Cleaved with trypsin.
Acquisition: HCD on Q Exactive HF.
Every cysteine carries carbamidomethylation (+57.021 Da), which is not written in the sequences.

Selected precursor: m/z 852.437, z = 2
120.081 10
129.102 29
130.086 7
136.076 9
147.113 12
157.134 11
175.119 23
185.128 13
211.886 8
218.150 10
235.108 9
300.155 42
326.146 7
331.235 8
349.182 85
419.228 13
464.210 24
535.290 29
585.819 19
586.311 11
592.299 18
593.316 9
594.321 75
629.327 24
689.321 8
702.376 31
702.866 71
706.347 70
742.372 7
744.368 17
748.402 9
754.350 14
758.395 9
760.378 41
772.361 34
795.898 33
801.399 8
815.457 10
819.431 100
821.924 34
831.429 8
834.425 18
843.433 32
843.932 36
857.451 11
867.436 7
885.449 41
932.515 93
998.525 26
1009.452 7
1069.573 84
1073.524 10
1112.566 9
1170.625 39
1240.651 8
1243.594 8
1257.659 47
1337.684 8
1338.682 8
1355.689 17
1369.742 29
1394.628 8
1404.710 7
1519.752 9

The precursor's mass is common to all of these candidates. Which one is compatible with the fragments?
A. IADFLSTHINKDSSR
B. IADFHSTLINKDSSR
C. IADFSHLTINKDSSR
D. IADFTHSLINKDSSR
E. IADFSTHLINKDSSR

Selected: E, IADFSTHLINKDSSR. Matched b and y ions: 21 for A, 22 for B, 22 for C, 22 for D and 26 for E.

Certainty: almost certain
Peak assignments:
120.08: imm(F)
157.13: a2
175.12: y1
185.13: b2
235.11: internal-FS
300.16: b3
326.15: internal-STH
349.18: y3
464.21: y4
535.29: y9++
585.82: y10++
592.30: y5
629.33: y11++
689.32: y6-NH3
702.87: y12++
706.35: y6
744.37: a7
754.35: b7-H2O
760.38: y13++
772.36: b7
795.90: y14++
819.43: y7
843.43: precursor-H2O++
843.93: precursor-NH3++
857.45: a8
867.44: b8-H2O
885.45: b8
932.52: y8
998.53: b9
1069.57: y9
1112.57: b10
1170.63: y10
1240.65: b11
1257.66: y11
1337.68: b12-H2O
1338.68: b12-NH3
1355.69: b12
1404.71: y12
1519.75: y13